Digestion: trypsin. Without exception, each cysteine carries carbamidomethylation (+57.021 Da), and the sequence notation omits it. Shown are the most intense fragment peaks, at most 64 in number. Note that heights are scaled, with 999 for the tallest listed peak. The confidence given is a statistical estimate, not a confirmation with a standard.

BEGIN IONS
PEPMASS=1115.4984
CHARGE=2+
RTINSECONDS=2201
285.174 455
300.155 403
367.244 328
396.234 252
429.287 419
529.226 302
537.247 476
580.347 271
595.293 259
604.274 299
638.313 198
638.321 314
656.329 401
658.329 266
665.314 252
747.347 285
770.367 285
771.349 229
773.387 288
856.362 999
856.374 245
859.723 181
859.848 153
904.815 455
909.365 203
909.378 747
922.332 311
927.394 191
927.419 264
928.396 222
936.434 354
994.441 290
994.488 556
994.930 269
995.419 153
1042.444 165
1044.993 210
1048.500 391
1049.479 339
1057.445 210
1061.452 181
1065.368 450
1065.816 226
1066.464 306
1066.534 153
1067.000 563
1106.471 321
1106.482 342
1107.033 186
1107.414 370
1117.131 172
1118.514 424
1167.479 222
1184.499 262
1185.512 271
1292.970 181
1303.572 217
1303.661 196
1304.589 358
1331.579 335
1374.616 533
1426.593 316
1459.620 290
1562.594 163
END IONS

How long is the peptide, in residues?
The peptide has 19 residues.

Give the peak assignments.
856.362 [y(7)] | 909.378 [y(15)²⁺] | 1374.616 [b(12)] | 300.155 [b(3)] | 656.329 [b(6)] | 1106.482 [precursor-H2O²⁺] | 1331.579 [y(11)] | 994.441 [y(17)²⁺] | 1459.620 [y(12)] | 1185.512 [y(10)+i] | 1184.499 [y(10)] | 595.293 [y(5)] | 771.349 [b(7)] | 928.396 [y(8)+i] | 1167.479 [y(10)-NH3] | 1303.572 [b(11)] | 638.313 [b(6)-H2O] | 927.394 [y(8)] | 1042.444 [y(18)-NH3²⁺]

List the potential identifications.
EIGINEDQFQEACTS[Phospho]PLAK [98%]

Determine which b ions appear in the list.
b3, b6, b7, b11 and b12.

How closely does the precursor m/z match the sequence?
The deviation from the calculated m/z of 1115.4903 is +7.2 ppm.

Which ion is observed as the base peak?
m/z 856.362 is y(7): the last 7 residues (CTSPLAK), charge 1+.

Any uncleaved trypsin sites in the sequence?
No.